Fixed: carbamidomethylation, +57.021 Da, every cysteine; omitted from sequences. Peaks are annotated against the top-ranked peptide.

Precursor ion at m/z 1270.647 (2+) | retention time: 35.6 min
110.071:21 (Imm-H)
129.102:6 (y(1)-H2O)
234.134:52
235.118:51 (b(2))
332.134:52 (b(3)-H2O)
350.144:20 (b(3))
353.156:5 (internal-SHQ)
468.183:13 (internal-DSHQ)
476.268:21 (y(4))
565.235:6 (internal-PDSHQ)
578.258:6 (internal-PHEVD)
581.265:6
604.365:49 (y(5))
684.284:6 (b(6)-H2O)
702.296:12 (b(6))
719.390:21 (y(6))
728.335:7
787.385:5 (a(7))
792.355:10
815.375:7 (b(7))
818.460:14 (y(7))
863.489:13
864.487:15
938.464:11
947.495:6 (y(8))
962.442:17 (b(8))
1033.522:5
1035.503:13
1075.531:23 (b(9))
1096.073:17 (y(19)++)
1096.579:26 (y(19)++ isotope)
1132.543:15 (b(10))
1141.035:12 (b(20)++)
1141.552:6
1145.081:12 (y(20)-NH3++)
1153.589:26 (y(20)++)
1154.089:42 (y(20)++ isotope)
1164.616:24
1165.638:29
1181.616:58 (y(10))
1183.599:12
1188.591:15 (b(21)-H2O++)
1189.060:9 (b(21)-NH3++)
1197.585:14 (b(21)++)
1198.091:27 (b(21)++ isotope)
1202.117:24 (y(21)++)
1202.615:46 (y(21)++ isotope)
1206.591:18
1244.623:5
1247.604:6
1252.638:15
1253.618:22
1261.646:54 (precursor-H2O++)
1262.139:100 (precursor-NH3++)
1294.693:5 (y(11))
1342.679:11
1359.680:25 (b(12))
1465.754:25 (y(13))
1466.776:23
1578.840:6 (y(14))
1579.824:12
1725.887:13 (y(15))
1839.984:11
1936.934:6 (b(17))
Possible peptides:
1. HPDSHQLFIGNLPHEVDKSELK	fairly confident, 95%
Modifications: none; Molecular formula: C113H174N32O35; Protein match: Ras GTPase-activating protein-binding protein 1 (G3BP1, Q13283); Protein positions: 336-357; Neutral mass: 2539.279 Da; Order not shown by the fragments: S4-Q6, P13-H14, S19-E20

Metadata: Sample source (organism): Homo sapiens. Sample details: run type: fraction series; strain: HCCLM3; material: cells; health: hepatocellular carcinoma; method: Q Exactive, data-dependent LC-MS/MS. The fragments were produced by HCD.